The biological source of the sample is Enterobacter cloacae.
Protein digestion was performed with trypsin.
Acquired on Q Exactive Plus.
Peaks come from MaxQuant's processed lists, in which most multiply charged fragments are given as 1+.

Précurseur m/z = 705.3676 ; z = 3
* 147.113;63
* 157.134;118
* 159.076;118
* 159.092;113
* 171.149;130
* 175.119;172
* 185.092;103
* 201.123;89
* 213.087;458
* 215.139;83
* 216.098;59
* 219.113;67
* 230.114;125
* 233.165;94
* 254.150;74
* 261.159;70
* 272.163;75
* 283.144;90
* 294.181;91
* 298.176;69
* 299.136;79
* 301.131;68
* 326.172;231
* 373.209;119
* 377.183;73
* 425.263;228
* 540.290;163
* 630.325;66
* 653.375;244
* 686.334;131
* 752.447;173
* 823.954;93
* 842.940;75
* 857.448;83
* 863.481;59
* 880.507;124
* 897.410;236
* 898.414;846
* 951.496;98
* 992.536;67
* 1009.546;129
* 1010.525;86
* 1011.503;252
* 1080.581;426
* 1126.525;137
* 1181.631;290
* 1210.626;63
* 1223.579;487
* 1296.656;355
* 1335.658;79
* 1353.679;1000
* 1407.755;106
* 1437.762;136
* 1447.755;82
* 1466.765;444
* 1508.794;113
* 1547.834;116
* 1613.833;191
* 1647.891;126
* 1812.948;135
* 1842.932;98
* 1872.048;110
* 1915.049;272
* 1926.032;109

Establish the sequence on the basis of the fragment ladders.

The precursor's neutral mass is 2113.081 Da, given m/z 705.3676 and charge 3+.

y series (read from the C-terminus; start 19.018, water plus a proton):
y1 175.119: +156.101 = R
y3 425.263: +250.144 = possibly H + L/I
y4 540.290: +115.027 = D
y5 653.375: +113.085 = L/I
y6 752.447: +99.072 = V
y7 880.507: +128.060 = Q
y8 1009.546: +129.039 = E
y9 1080.581: +71.035 = A
y10 1181.631: +101.050 = T
y11 1296.656: +115.025 = maybe D
y12 1353.679: +57.023 = G
y13 1466.765: +113.086 = L/I
y14 1613.833: +147.068 = F
y? 1842.932: +229.099 = possibly Q + T
Spacing between the final y ion and MH+: 271.16 = a gap, not read here

b ions, from the N-terminus, starting at a proton (1.007):
b2 159.076: +158.069 = possibly A + S, or G + T
b3 272.163: +113.087 = L/I

These singly charged ions give only part of the sequence: [158.069 Da]L[229.099 Da]FLG[115.025 Da]TAEQVLD[250.144 Da]R. Leu and Ile weigh the same, so both are written L.

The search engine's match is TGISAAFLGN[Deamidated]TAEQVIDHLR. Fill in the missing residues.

158.069 = TG (calculated 158.069)
229.099 = SAA (calculated 229.106)
115.025 = N[Deamidated] (calculated 115.027)
250.144 = HL (calculated 250.143)
The peptide's calculated mass is 2113.080 Da.

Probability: 98%
Fragment annotation: 159.076 is b2, 175.119 is y1, 201.123 is int IS, 219.113 is int AF, 230.114 is int SAA, 233.165 is int FL-CO, 254.150 is b3-H2O, 261.159 is int FL, 272.163 is b3, 377.183 is int SAAF, 425.263 is y3, 540.290 is y4, 630.325 is b7-H2O, 653.375 is y5, 752.447 is y6, 842.940 is y15++, 863.481 is y7-NH3, 880.507 is y7, 1009.546 is y8, 1080.581 is y9, 1181.631 is y10, 1296.656 is y11, 1335.658 is y12-H2O, 1353.679 is y12, 1466.765 is y13, 1613.833 is y14, 1842.932 is y17